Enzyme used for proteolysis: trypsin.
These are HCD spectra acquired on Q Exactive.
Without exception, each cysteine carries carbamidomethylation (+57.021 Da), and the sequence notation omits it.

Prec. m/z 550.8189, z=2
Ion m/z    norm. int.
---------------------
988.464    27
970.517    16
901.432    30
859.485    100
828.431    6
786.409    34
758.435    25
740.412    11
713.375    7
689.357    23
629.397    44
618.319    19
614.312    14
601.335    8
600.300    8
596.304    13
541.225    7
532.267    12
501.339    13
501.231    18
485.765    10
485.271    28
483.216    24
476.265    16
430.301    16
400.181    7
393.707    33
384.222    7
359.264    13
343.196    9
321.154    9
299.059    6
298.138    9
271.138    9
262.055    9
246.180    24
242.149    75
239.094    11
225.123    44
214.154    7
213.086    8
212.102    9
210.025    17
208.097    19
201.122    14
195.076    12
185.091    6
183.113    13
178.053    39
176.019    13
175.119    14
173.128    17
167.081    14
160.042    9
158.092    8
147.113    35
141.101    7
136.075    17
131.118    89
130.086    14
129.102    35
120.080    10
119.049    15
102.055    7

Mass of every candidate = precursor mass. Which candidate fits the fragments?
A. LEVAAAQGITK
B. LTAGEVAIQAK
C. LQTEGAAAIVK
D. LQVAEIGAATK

Final answer: C, LQTEGAAAIVK.

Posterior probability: 0.99
Marked peaks:
mz,ion
147.113,y1
246.180,y2
359.264,y3
430.301,y4
501.339,y5
629.397,y7
758.435,y8
859.485,y9
242.149,b2
343.196,b3
600.300,b6
129.102,y1-H2O
130.086,y1-NH3
970.517,y10-NH3
485.271,y10-H2O++
485.765,y10-NH3++
225.123,b2-NH3
214.154,a2
271.138,GAAA internal
102.055,imm(E)